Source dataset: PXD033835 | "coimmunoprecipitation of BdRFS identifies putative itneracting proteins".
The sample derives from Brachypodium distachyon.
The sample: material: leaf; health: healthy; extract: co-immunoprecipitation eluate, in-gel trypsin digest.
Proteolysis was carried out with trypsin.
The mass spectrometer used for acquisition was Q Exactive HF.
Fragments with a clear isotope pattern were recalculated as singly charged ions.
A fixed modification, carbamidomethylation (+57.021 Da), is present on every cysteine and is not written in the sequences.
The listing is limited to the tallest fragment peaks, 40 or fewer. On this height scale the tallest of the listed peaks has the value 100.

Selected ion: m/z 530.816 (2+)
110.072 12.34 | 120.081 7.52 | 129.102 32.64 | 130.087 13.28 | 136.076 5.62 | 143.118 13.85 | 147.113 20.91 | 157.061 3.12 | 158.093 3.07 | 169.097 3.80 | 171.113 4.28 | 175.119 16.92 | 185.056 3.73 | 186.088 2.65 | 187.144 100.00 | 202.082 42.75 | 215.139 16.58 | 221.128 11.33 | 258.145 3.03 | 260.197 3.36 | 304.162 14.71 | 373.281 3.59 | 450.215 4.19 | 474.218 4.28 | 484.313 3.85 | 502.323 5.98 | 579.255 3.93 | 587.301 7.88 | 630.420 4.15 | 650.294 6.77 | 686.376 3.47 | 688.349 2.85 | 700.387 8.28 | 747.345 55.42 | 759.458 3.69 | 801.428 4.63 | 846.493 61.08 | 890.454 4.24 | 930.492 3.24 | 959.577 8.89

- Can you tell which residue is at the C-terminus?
  K, that is, lysine.

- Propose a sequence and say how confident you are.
  TLSEKELLK
ID confidence: 99%

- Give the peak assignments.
  y1-H2O (129.102); y1-NH3 (130.087); y1 (147.113); a2 (187.144); b2 (215.139); int EK (258.145); y2 (260.197); y3 (373.281); int SEKE (474.218); y4-H2O (484.313); y4 (502.323); y5 (630.420); b6 (688.349); y6 (759.458); b7 (801.428); y7 (846.493); y8 (959.577)

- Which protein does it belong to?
  NAD-dependent epimerase/dehydratase domain-containing protein (LOC100842525, I1GSM3), residues 170 to 178.

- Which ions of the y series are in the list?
  y1, y2, y3, y4, y5, y6, y7 and y8.

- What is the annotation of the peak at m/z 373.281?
  m/z 373.281 is identified as y3, representing the last 3 residues (LLK), charge 1+.